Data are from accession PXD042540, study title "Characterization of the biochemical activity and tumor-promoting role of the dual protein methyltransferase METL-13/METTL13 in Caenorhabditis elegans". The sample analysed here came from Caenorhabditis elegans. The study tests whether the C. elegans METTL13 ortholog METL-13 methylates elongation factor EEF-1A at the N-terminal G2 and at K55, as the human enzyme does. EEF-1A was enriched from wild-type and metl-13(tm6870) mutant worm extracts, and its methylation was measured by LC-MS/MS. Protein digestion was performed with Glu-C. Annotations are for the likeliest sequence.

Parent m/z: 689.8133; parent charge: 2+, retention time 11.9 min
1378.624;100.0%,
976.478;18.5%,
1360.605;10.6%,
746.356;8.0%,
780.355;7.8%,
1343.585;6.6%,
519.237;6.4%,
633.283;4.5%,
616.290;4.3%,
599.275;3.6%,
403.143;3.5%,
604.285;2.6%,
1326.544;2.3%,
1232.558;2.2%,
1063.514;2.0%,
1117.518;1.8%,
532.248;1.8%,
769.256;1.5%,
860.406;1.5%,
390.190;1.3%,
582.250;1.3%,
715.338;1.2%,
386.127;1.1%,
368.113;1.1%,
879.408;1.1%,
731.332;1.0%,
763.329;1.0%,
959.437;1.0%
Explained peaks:
mz,ion
519.24,y4+
633.28,y5+ +N
780.36,y6+ +F
879.41,y7+ +V
976.48,y8+ +P
1063.51,y9+ +S
532.25,y9++
604.29,y11++ +SG
599.28,b7+
746.36,b8+ +F
860.41,b9+ +N
1117.52,b11+ +EK
616.29,b12++ +N
763.33,y6-NH3+
959.44,y8-NH3+
386.13,b5-NH3+
582.25,b7-NH3+
1378.62,precursor+
ID: GNSGSPVFNEKNE, 99%
Mods: none; Calculated monoisotopic mass: 1377.6161 Da; Matched intensity: 84%; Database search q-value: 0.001; Precursor neutral mass: 1377.612 Da